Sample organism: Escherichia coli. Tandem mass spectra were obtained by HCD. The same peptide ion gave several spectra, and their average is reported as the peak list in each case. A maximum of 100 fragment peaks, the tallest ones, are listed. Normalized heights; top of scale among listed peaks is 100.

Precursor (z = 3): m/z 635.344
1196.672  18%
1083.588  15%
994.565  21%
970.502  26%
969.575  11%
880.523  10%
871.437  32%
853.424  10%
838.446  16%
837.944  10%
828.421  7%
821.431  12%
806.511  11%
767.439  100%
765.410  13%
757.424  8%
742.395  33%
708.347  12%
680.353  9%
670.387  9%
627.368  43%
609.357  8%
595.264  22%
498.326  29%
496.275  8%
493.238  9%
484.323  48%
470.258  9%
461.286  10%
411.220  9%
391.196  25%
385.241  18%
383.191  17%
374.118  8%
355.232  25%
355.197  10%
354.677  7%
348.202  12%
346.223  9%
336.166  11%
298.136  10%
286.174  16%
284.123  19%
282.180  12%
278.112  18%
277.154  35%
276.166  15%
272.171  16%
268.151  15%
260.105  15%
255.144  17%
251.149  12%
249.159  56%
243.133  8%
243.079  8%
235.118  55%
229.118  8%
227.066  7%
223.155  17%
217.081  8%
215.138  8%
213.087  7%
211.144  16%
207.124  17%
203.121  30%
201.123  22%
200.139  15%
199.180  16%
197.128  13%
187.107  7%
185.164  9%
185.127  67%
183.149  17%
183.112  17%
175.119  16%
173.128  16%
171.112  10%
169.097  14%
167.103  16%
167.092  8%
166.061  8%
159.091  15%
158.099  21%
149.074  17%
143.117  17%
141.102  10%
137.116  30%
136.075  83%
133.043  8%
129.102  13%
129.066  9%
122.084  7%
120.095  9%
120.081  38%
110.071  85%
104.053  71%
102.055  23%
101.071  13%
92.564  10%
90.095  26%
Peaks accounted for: 101.071 (imm Q) | 102.055 (imm E) | 104.053 (imm M) | 110.071 (imm H) | 185.127 (y(1)) | 243.079 (b(2)-NH3) | 260.105 (b(2)) | 286.174 (y(2)) | 298.136 (b(5) 2+) | 336.166 (int TPH) | 348.202 (int PHI) | 354.677 (b(6) 2+) | 374.118 (int EDE) | 385.241 (y(3)) | 411.220 (b(7) 2+) | 461.286 (int PHIL) | 498.326 (y(4)) | 595.264 (b(5)) | 609.357 (y(5)-H2O) | 627.368 (y(5)) | 680.353 (a(6)) | 708.347 (b(6)) | 742.395 (y(6)) | 821.431 (b(7)) | 853.424 (y(7)-H2O) | 871.437 (y(7)) | 970.502 (y(8)) | 1083.588 (y(9)) | 1196.672 (y(10))
Leading candidate: MQTPHILIVEDELVTR(+10.01)
Estimated probability: 0.99
Elemental formula: C77[13C]6H140N18[15N]4O26S
Matched intensity: 34%
Protein match: Aerobic respiration control protein ArcA (arcA, P0A9Q1)
Residues: 1-16
Organism: Escherichia coli
Order taken from the database: M1-Q2, T3-H5